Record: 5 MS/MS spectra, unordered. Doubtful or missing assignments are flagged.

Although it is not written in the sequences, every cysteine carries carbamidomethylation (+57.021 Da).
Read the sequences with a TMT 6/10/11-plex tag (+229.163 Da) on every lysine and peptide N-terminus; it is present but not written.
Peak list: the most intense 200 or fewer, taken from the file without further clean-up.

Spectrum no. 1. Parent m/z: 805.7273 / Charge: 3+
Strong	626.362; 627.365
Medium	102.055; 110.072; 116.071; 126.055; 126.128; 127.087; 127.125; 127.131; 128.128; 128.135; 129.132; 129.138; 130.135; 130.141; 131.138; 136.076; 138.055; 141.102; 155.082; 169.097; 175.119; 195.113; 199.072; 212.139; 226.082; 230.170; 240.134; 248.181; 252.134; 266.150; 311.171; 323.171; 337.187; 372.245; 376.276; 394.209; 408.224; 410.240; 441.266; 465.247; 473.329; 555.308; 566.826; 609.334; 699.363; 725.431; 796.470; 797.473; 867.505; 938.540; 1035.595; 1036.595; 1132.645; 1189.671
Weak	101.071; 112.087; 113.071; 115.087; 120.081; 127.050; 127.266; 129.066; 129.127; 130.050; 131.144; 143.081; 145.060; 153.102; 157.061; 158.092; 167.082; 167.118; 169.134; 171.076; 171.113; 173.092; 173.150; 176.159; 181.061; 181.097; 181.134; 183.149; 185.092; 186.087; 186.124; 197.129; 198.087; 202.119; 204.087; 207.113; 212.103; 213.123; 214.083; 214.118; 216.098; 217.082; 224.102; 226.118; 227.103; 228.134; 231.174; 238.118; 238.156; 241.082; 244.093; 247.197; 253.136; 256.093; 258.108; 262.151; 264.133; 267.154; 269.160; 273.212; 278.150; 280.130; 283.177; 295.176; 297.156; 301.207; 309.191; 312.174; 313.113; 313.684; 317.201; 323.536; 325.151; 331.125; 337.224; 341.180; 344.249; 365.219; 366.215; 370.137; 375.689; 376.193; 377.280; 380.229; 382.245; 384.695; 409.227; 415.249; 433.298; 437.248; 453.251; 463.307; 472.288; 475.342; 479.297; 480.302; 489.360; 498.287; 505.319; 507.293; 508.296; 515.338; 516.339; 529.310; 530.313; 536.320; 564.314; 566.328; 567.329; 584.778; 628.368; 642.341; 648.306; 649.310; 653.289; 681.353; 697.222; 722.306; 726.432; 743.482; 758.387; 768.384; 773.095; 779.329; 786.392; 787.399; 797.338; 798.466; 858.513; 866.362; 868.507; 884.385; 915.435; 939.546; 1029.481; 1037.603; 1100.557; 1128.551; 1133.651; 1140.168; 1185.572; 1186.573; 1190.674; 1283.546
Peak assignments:
  626.36 y6
  627.37 y6 13C
  230.17 whole tag
  128.14 tag reporter
  130.14 tag reporter
  127.13 tag reporter
  266.15 int PPA
  129.13 tag reporter
  129.14 tag reporter
  130.14 tag reporter
  128.13 tag reporter
  131.14 tag reporter
  127.13 tag reporter
  126.13 tag reporter
  408.22 int PPAAA
  796.47 y8
  1035.60 y11
  175.12 y1
  311.17 int PAAA
  240.13 int PAA
  337.19 int PPAA
  441.27 b3-H3PO4
  323.17 int GPPA
  867.51 y9
  252.13 int GPP
  725.43 y7
  102.06 imm(E)
  699.36 b7-H3PO4
  1189.67 y13
  555.31 b5-H3PO4
  566.83 y12++
  609.33 y6-NH3
  1132.65 y12
  410.24 int PAAAV
  1036.60 y11 13C
  797.47 y8 13C
  372.25 b2
  938.54 y10
  1029.48 b10-H3PO4
  642.34 b6-H3PO4
  507.29 int PPAAAV
  214.12 int AAA
  1190.67 y13 13C
  868.51 y9 13C
  628.37 y6 13C2
  726.43 y7 13C
  301.21 b1
  529.31 y5
  1185.57 b12-H3PO4
  409.23 int PPAAA 13C
  786.39 b8-H3PO4
  915.44 b9-H3PO4
  1133.65 y12 13C
  273.21 a1
  1037.60 y11 13C2
  112.09 imm(R-NH3)
  158.09 y1-NH3
  472.29 y4
  365.22 int PGPL
  231.17 whole tag 13C
  866.36 b8-H2O
  567.33 y12++ 13C
  797.34 b7
  722.31 b6-H2O
  267.15 int PPA 13C
  498.29 b4-H3PO4
  939.55 y10 13C
  313.11 int SEN-H2O
  313.68 y6++
  262.15 y2
  312.17 int PAAA 13C
  331.13 int SEN
  1128.55 b11-H3PO4
  131.14 tag reporter
  228.13 y4-NH3++
  508.30 int PPAAAV 13C
  530.31 y5 13C
  253.14 int GPP 13C
  129.13 tag reporter
  344.25 a2
  1283.55 b12
  1186.57 b12-H3PO4 13C
  787.40 b8-H3PO4 13C
  798.47 y8 13C2
  653.29 b5
  779.33 b7-H2O
Potential peptides:
#1 AAS(ph)GGSGSENVGPPAAAVPGPLSR 90%
Molecular formula: C96[13C]4H165N29[15N]O37P | Cleavages seen: 16 of 23

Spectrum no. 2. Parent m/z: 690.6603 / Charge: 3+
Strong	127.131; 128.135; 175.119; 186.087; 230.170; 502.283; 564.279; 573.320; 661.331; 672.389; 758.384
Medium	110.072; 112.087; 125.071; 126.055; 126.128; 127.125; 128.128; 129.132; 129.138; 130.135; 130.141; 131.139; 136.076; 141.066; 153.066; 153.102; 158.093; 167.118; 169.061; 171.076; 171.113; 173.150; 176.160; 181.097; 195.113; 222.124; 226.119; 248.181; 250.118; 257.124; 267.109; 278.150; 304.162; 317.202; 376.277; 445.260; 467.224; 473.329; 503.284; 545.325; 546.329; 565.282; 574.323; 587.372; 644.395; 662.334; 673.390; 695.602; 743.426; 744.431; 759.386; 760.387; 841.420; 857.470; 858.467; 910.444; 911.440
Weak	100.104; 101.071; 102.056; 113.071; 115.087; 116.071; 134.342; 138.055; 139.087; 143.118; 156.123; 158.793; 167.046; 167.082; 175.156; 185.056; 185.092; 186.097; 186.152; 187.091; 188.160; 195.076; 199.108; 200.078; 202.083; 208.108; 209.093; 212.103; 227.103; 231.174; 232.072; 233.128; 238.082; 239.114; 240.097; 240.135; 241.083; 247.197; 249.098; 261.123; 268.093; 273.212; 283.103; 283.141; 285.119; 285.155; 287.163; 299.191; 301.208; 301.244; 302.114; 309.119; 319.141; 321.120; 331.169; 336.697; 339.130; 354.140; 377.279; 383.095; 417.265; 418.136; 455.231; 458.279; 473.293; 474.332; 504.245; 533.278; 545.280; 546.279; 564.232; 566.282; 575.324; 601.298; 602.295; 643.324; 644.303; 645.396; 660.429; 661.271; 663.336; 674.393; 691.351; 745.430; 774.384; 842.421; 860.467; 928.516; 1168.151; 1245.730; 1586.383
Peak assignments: no ion series assigned
Potential peptides: none found

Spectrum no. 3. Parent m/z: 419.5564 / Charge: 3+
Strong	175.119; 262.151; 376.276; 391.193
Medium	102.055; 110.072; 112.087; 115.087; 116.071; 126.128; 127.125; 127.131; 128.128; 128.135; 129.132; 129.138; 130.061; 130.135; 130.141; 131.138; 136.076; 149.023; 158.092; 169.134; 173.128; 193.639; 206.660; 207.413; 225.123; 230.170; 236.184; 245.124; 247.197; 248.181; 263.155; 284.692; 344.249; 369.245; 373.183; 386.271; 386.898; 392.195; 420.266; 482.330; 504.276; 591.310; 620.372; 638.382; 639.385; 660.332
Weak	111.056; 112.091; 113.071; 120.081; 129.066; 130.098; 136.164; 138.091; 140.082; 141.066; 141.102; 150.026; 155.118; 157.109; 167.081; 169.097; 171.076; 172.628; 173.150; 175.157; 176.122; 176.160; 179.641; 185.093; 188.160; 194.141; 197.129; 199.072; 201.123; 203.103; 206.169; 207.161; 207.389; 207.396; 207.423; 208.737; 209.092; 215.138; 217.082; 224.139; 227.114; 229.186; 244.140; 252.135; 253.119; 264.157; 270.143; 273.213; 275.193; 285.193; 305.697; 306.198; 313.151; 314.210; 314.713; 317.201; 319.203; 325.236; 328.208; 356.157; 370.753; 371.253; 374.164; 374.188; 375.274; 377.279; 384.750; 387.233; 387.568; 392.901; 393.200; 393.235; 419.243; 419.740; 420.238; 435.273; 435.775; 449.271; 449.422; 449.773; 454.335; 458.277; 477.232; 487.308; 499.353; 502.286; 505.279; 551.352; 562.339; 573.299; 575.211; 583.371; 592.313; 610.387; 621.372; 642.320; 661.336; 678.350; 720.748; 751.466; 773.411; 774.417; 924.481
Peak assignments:
  262.15 y2
  175.12 y1
  391.19 y3
  128.14 tag reporter
  158.09 y1-NH3
  130.14 tag reporter
  230.17 whole tag
  129.14 tag reporter
  127.13 tag reporter
  102.06 imm(E)
  112.09 imm(R-NH3)
  130.14 tag reporter
  131.14 tag reporter
  129.13 tag reporter
  128.13 tag reporter
  127.13 tag reporter
  126.13 tag reporter
  193.64 b1++
  373.18 y3-H2O
  245.12 y2-NH3
  591.31 y5
  504.28 y4
  263.16 y2 13C
  386.90 p-H3PO4+++
  284.69 b3-H3PO4++
  660.33 y6-H3PO4
  392.20 y3 13C
  173.13 int SL-CO
  386.27 b1
  482.33 b2-NH3
  285.19 b3-H3PO4++ 13C
  387.23 p-H3PO4+++ 13C
  449.27 b6-H3PO4++
  592.31 y5 13C
  194.14 b1++ 13C
  201.12 int SL
  505.28 y4 13C
  328.21 b4-H3PO4++
  157.11 y1-H2O
  176.12 y1 13C
  573.30 y5-H2O
  773.41 y7-H3PO4
  244.14 y2-H2O
  217.08 int ES
  449.77 b6-H3PO4++ 13C
  374.19 y3-H2O 13C
  387.57 p-H3PO4+++ 13C2
  661.34 y6-H3PO4 13C
  384.75 b5-H3PO4++
  199.07 int ES-H2O
  393.20 y3 13C2
  374.16 y3-NH3
  499.35 b2
  774.42 y7-H3PO4 13C
  264.16 y2 13C2
Potential peptides:
#1 RIS(ph)SLESR 98%
Molecular formula: C46[13C]4H91N15[15N]O19P | Cleavages seen: 7 of 7

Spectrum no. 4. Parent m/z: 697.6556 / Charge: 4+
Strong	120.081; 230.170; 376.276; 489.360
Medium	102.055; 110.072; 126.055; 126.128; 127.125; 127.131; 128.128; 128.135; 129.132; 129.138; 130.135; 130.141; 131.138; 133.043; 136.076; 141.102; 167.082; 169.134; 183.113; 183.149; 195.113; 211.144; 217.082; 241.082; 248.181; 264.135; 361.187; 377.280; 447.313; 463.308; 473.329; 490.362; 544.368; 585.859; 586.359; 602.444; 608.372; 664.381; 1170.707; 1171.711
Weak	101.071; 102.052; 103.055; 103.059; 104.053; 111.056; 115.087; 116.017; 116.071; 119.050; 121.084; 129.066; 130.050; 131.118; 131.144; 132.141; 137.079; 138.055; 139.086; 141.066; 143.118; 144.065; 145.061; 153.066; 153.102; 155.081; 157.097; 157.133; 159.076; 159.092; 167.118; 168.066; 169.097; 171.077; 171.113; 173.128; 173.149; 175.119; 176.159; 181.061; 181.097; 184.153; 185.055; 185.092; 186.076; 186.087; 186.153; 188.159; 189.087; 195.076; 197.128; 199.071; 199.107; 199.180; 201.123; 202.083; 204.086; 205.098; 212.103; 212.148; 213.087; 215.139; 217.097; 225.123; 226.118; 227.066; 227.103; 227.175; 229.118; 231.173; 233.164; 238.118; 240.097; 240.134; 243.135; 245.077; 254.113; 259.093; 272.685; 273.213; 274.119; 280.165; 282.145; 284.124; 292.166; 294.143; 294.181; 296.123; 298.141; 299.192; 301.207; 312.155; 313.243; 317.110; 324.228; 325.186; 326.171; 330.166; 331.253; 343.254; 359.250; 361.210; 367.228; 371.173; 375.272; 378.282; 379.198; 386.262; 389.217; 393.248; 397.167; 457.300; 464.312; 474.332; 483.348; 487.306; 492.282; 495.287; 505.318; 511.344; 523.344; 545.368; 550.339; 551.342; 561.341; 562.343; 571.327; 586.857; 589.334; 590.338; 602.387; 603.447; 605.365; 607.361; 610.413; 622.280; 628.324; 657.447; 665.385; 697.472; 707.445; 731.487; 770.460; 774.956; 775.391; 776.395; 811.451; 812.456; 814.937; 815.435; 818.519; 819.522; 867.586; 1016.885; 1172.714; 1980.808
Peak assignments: no ion series assigned
Potential peptides: none found

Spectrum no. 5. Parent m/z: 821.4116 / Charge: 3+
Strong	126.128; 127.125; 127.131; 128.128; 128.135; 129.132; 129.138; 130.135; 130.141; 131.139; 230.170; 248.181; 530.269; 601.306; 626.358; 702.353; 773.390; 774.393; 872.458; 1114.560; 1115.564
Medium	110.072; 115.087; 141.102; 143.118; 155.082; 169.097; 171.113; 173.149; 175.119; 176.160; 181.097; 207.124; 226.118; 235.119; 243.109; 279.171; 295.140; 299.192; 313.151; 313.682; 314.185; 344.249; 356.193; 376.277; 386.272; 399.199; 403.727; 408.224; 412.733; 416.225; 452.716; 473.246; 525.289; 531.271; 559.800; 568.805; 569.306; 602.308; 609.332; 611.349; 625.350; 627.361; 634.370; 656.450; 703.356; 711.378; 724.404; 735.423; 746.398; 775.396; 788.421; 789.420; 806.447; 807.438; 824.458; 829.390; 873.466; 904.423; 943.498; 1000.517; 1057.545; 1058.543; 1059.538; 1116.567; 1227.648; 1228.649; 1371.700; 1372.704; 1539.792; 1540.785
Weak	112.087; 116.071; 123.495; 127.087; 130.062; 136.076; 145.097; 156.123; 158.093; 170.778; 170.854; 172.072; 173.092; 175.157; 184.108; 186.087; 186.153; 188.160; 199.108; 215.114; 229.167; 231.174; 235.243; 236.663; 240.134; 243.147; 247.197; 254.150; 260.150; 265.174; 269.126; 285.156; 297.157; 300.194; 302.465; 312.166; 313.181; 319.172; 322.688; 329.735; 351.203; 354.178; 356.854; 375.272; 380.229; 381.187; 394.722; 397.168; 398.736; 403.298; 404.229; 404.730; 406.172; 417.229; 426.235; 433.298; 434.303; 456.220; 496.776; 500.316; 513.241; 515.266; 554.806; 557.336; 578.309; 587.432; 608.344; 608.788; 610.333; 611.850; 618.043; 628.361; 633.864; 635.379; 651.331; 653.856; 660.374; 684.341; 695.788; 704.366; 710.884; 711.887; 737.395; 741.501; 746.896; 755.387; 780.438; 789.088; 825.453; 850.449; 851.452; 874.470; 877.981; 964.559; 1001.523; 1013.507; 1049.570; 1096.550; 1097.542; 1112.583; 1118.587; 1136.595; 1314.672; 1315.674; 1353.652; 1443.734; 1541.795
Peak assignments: no ion series assigned
Potential peptides: no peptide assigned

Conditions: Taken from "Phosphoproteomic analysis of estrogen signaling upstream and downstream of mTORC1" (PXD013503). Source species: Homo sapiens. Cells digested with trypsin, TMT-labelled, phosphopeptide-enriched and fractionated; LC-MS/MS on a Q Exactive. What were the spectra measured on? Q Exactive.